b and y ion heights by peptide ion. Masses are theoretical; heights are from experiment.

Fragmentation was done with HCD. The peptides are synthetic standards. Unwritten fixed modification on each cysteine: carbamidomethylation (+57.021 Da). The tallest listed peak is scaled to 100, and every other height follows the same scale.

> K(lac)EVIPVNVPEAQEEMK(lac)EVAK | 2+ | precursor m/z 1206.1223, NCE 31
147.1128|2 <y1>
218.1499|1 <y2>
317.2183|2 <y3>
330.1660|27 <b2>
429.2344|100 <b3>
446.2609|1 <y4>
542.3184|19 <b4>
639.3712|3 <b5>
646.3770|2 <y5>
730.8505|2 <y12++>
738.4396|4 <b6>
753.3959|1 <b13++>
777.4175|1 <y6>
780.3847|1 <y13++>
852.4825|2 <b7>
883.4375|1 <b15++>
935.4667|7 <y16++>
951.5510|6 <b8>
983.4955|1 <b16++>
992.0088|5 <y17++>
1035.5027|1 <y8>
1041.5430|1 <y18++>
1163.5613|5 <y9>
1234.5984|1 <y10>
1363.6410|2 <y11>
1376.7421|1 <b12>
1460.6937|29 <y12>
1559.7622|2 <y13>
1673.8051|5 <y14>
1765.8677|1 <b15>
1869.9263|23 <y16>
1983.0104|1 <y17>

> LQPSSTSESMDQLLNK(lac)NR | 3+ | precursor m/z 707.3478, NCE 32
175.1190|100 <y1>
242.1499|76 <b2>
289.1619|22 <y2>
302.1641|9 <y4++>
339.2027|2 <b3>
358.7061|3 <y5++>
415.2481|1 <y6++>
426.2347|3 <b4>
479.2774|2 <y7++>
489.2780|25 <y3>
513.2667|1 <b5>
603.3209|72 <y4>
716.4050|82 <y5>
829.4890|16 <y6>
830.3890|5 <b8>
916.4407|1 <b16++>
917.4211|5 <b9>
939.9467|7 <y16++>
957.5476|8 <y7>
973.4622|4 <b17++>
1072.5746|10 <y8>
1163.4885|8 <b11>
1203.6150|8 <y9>
1290.6471|4 <y10>
1404.6311|2 <b13>
1419.6897|1 <y11>
1631.7582|1 <b15>
1781.8334|1 <y15>

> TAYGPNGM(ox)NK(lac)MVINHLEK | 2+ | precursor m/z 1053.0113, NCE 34
147.1128|25 <y1>
173.0921|52 <b2>
276.1554|27 <y2>
389.2395|34 <y3>
526.2984|100 <y4>
640.3413|96 <y5>
753.4254|63 <y6>
852.4938|64 <y7>
983.5342|55 <y8>
1297.6932|55 <y10>

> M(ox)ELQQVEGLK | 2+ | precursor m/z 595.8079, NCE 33
147.1128|85 <y1>
260.1969|15 <y2>
277.0853|100 <b2>
317.2183|60 <y3>
390.1693|71 <b3>
446.2609|62 <y4>
518.2279|11 <b4>
545.3293|46 <y5>
673.3879|46 <y6>
801.4465|80 <y7>
914.5306|93 <y8>
1043.5731|23 <y9>

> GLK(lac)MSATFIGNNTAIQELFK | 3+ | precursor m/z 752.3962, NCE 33
147.1128|37 <y1>
171.1128|8 <b2>
294.1812|52 <y2>
371.2289|5 <b3>
407.2653|28 <y3>
536.3079|24 <y4>
664.3665|67 <y5>
777.4505|91 <y6>
848.4876|100 <y7>
949.5353|66 <y8>
1192.6030|6 <b11>

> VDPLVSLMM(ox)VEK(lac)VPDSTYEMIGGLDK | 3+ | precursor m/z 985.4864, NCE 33
147.1128|16 <y1>
215.1026|7 <b2>
262.1397|13 <y2>
312.1554|28 <b3>
375.2238|3 <y3>
425.2395|32 <b4>
432.2453|14 <y4>
489.2667|45 <y5>
524.3079|20 <b5>
602.3508|21 <y6>
611.3399|7 <b6>
713.3320|15 <y13++>
724.4240|10 <b7>
733.3913|19 <y7>
855.4645|19 <b8>
862.4339|23 <y8>
1002.4999|15 <b9>
1025.4972|17 <y9>
1101.5682|11 <b10>
1126.5449|10 <y10>
1213.5769|24 <y11>
1230.6108|9 <b11>
1328.6039|15 <y12>
1425.6566|100 <y13>
1524.7251|7 <y14>

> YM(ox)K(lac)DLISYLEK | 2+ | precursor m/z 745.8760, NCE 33
147.1128|44 <y1>
276.1554|43 <y2>
311.1060|41 <b2>
389.2395|40 <y3>
470.2282|2 <b7++>
511.2221|14 <b3>
552.3028|38 <y4>
590.8266|5 <y9++>
626.2490|20 <b4>
639.3348|98 <y5>
664.3443|12 <y10++>
739.3331|15 <b5>
752.4189|44 <y6>
852.4172|3 <b6>
865.5029|46 <y7>
939.4492|5 <b7>
980.5299|77 <y8>
1180.6460|100 <y9>
1327.6814|4 <y10>

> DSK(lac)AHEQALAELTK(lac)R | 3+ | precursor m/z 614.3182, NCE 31
175.1190|100 <y1>
203.0663|5 <b2>
238.6450|1 <y3++>
295.1870|11 <y4++>
375.2350|24 <y2>
434.6934|10 <b7++>
470.2120|20 <b8++>
476.2827|53 <y3>
526.7540|7 <b9++>
589.3668|59 <y4>
611.2784|8 <b5>
626.7938|2 <b11++>
718.4094|55 <y5>
733.8597|2 <b13++>
740.3210|14 <b6>
789.4465|93 <y6>
863.4601|2 <y14++>
868.3795|6 <b7>
902.5306|1 <y7>
939.4166|46 <b8>
973.5677|4 <y8>
1052.5007|17 <b9>
1101.6262|3 <y9>
1123.5378|2 <b10>
1252.5804|9 <b11>

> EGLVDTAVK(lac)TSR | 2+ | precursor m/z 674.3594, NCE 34
175.1190|15 <y1>
187.0713|25 <b2>
262.1510|5 <y2>
300.1554|27 <b3>
363.1987|12 <y3>
399.2238|3 <b4>
563.3148|19 <y4>
587.3035|1 <b11++>
662.3832|22 <y5>
733.4203|27 <y6>
834.4680|41 <y7>
949.4949|100 <y8>
1048.5634|41 <y9>

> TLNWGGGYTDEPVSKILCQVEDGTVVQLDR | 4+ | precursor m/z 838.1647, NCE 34
175.1190|100 <y1>
215.1390|12 <b2>
290.1459|9 <y2>
329.1819|10 <b3>
403.2299|10 <y3>
515.2612|13 <b4>
531.2885|9 <y4>
629.3042|13 <b6>
1131.5641|19 <y10>
1230.6324|18 <y11>
1477.6594|12 <b14>

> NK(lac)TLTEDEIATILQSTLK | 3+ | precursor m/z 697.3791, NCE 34
147.1128|14 <y1>
260.1969|10 <y2>
315.1663|57 <b2>
361.2445|15 <y3>
380.1978|3 <b6++>
401.7553|3 <y7++>
416.2140|17 <b3>
437.7113|3 <b7++>
448.2766|31 <y4>
502.2326|6 <b8++>
529.2980|12 <b4>
558.7746|5 <b9++>
576.3351|36 <y5>
630.3457|11 <b5>
644.8170|3 <b11++>
689.4192|100 <y6>
759.3883|13 <b6>
802.5033|33 <y7>
874.4153|25 <b7>
903.5510|60 <y8>
974.5881|62 <y9>
1003.4578|58 <b8>
1087.6721|7 <y10>
1116.5419|4 <b9>

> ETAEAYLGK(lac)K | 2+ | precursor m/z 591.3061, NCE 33
147.1128|14 <y1>
231.0975|15 <b2>
302.1347|9 <b3>
340.7025|1 <y5++>
347.2289|24 <y2>
376.2211|1 <y6++>
404.2504|88 <y3>
431.1772|3 <b4>
502.2144|1 <b5>
517.3344|74 <y4>
665.2777|1 <b6>
680.3978|85 <y5>
751.4349|100 <y6>
880.4775|46 <y7>
951.5146|58 <y8>
1052.5623|5 <y9>

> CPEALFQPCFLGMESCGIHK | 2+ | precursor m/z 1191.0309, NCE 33
147.1128|8 <y1>
258.0907|9 <b2>
387.1333|44 <b3>
458.1704|81 <b4>
571.2545|97 <b5>
718.3229|53 <b6>
846.3815|100 <b7>